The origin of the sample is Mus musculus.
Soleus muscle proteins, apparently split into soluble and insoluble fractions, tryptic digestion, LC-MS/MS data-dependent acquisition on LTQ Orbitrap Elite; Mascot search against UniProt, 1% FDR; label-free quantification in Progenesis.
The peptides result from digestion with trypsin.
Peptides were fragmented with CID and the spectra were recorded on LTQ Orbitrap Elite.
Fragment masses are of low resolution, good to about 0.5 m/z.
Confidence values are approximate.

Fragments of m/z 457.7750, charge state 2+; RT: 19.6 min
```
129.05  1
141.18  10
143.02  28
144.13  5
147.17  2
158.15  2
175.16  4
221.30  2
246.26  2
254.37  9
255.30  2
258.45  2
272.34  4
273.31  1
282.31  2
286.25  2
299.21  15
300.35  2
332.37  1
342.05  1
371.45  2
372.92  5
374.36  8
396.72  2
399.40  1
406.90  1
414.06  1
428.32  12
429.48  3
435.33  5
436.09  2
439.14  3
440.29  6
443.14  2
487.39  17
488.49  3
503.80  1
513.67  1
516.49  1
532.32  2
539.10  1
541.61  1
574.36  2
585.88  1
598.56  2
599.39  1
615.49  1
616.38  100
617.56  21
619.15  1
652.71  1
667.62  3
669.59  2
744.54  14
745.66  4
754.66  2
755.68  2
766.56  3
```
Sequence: (+57.02)-IKELQAR (toss-up, 45%) / (+57.02)-LKELQAR (toss-up, 45%)
Observed mass: 913.535 Da
Interpreted peaks under the best match: 175.16: y1 | 246.26: y2 | 299.21: b2 | 372.92: y6^2 | 374.36: y3 | 428.32: b3 | 429.48: b3 13C | 487.39: y4 | 488.49: y4 13C | 616.38: y5 | 617.56: y5 13C | 744.54: y6 | 745.66: y6 13C